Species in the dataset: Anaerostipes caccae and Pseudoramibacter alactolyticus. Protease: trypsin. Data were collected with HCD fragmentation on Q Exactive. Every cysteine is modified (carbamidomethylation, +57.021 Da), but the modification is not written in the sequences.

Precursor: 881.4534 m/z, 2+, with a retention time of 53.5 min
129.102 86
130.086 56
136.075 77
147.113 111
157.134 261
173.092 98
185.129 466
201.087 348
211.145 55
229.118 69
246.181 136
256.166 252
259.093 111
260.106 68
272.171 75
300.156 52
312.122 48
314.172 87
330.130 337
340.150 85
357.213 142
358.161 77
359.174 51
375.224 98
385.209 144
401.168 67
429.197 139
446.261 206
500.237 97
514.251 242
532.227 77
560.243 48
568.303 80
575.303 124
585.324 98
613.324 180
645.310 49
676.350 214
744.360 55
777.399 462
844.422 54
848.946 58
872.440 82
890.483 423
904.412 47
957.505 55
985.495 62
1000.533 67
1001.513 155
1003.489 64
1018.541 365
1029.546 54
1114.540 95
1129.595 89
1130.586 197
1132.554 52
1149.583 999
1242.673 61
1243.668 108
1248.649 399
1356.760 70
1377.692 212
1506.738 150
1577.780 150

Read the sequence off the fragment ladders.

The precursor, m/z 881.4534 with charge state 2+, has neutral mass 1760.892 Da.

The y-ion series, read from the C-terminus, with a start of 19.018 (water plus a proton):
y1 147.113: +128.095 = K
y2 246.181: +99.068 = V
y3 375.224: +129.043 = E
y4 446.261: +71.037 = A
y5 575.303: +129.042 = E
y6 676.350: +101.047 = T
y7 777.399: +101.049 = T
y8 890.483: +113.084 = L/I
y9 1018.541: +128.058 = Q
y10 1149.583: +131.042 = M
y11 1248.649: +99.066 = V
y12 1377.692: +129.043 = E
y13 1506.738: +129.046 = E
y14 1577.780: +71.042 = A
From the last y ion to the intact peptide (MH+): 184.12 = a gap consistent with A + L/I

From the N-terminus, the b series, with one proton (1.007) as its origin:
b2 185.129: +184.122 = a gap consistent with A + L/I
b3 256.166: +71.037 = A
b4 385.209: +129.043 = E
b5 514.251: +129.042 = E
b6 613.324: +99.073 = V
b7 744.360: +131.036 = M
b9 985.495: +241.135 = a gap consistent with L/I + Q

From these steps alone: [gap 184.122]AEEVMQLTTEAEVK. L = Leu or Ile.

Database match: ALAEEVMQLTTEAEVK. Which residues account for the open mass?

AL weighs 184.121, for the gap of 184.122.
Its calculated mass is 1760.887 Da, and the precursor gives 1760.892.

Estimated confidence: very strong, 99%
Fragment matches: 129.102 = y1-H2O; 130.086 = y1-NH3; 147.113 = y1; 157.134 = a2; 173.092 = internal AE-CO; 185.129 = b2; 201.087 = internal AE; 229.118 = internal EV; 246.181 = y2; 256.166 = b3; 259.093 = internal EE; 260.106 = internal MQ; 300.156 = internal AEV; 314.172 = internal LAE; 330.130 = internal AEE; 340.150 = internal EEV-H2O; 357.213 = y3-H2O; 358.161 = internal EEV; 359.174 = internal VMQ; 375.224 = y3; 385.209 = b4; 429.197 = internal AEEV; 446.261 = y4; 514.251 = b5; 575.303 = y5; 585.324 = a6; 613.324 = b6; 676.350 = y6; 744.360 = b7; 777.399 = y7; 872.440 = parent-H2O++; 890.483 = y8; 957.505 = a9; 985.495 = b9; 1000.533 = y9-H2O; 1001.513 = y9-NH3; 1018.541 = y9; 1132.554 = y10-NH3; 1149.583 = y10; 1248.649 = y11; 1377.692 = y12; 1506.738 = y13; 1577.780 = y14